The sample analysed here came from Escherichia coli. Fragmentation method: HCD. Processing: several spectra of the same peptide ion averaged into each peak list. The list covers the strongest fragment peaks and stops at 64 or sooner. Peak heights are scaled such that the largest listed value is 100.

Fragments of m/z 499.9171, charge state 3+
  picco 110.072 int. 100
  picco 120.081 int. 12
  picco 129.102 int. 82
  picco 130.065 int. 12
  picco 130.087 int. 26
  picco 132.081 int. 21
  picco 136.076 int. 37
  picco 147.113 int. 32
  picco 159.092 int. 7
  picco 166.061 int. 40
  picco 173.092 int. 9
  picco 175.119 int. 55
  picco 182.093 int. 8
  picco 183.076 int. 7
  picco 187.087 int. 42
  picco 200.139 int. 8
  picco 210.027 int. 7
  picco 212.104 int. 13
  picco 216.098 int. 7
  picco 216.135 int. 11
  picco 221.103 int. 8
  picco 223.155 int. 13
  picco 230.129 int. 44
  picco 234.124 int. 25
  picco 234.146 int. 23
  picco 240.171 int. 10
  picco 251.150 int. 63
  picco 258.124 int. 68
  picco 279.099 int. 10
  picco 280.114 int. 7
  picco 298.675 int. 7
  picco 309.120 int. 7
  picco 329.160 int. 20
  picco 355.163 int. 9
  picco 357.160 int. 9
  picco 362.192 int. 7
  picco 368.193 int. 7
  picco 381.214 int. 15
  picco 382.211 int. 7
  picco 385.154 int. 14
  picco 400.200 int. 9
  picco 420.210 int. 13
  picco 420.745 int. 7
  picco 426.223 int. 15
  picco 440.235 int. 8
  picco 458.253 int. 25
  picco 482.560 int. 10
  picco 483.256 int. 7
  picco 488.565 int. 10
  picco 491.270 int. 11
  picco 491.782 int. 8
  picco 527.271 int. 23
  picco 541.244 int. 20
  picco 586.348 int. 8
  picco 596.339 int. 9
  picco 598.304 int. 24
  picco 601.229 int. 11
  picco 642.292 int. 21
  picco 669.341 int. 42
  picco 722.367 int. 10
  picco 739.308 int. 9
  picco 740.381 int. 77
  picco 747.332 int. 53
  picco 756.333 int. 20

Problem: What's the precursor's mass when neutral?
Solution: 1496.729 Da, which is the difference m/z − 1.00728 multiplied by 3.

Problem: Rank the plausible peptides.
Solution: KKLQDENTC(+57.02)FSK, high

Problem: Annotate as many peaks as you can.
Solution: [(129.10, "b_2^2+"), (147.11, "y_1"), (130.09, "y_1-17"), (234.15, "y_2"), (642.29, "y_5"), (541.24, "y_4"), (756.33, "y_6"), (381.21, "y_3"), (120.08, "immonium F"), (216.14, "y_2-18"), (240.17, "b_2-17"), (596.34, "b_5-17"), (739.31, "y_6-17"), (298.68, "b_5-17^2+"), (382.21, "y_3 isotope")]

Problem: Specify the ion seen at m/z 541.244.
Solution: The peak at m/z 541.244 is the ion y_4, which here means the last 4 residues (CFSK), charge 1+.